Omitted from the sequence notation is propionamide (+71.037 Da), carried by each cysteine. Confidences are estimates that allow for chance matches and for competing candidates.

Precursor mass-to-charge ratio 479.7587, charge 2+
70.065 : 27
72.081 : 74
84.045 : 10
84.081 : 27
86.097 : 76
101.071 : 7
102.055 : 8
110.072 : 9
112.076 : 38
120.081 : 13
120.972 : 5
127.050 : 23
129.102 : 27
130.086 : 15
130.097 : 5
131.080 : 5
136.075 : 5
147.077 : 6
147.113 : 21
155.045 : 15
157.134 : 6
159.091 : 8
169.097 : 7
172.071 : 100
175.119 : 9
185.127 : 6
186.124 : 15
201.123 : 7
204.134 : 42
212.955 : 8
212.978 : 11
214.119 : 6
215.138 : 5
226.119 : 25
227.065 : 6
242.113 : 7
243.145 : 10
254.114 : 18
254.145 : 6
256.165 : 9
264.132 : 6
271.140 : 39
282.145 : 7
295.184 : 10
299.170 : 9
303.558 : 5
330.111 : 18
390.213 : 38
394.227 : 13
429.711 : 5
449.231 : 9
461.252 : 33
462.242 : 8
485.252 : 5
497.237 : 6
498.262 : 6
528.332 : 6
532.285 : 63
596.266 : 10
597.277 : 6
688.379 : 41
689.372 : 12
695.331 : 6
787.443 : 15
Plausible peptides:
1. GNVK(+27.99)AAWGK, 0.90
Calculated monoisotopic mass: 957.5032 Da; Intensity explained: 59%; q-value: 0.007; Precursor neutral mass: 957.503 Da; Stretches of unproven order: G1-N2
Identified fragments:
| m/z | ion |
|---|---|
| 72.081 | Imm-V |
| 84.081 | Imm-K-NH3 |
| 129.102 | y1-H2O |
| 130.086 | y1-NH3 |
| 147.113 | y1 |
| 155.045 | b2-NH3 |
| 159.091 | Imm-W |
| 172.071 | b2 |
| 186.124 | y2-H2O |
| 204.134 | y2 |
| 214.119 | b4²⁺ |
| 243.145 | a3 |
| 254.114 | b3-NH3 |
| 256.165 | internal VK(+27.99) |
| 271.140 | b3 |
| 299.170 | internal K(+27.99)AA |
| 390.213 | y3 |
| 394.227 | y7²⁺ |
| 461.252 | y4 |
| 485.252 | internal K(+27.99)AAW |
| 498.262 | b5 |
| 532.285 | y5 |
| 688.379 | y6 |
| 787.443 | y7 |

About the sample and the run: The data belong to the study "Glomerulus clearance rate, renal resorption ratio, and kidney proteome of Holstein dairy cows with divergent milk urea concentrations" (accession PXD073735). Organism(s): Bos taurus. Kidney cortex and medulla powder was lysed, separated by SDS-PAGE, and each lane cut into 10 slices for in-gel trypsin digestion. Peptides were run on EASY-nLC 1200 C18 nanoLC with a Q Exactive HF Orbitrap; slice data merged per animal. Sample conditions: strain: German Holstein; material: kidney cortex and medulla; medium: total mixed ration, 15% crude protein. Digestion protease: trypsin. Tandem mass spectra were obtained on Q Exactive HF.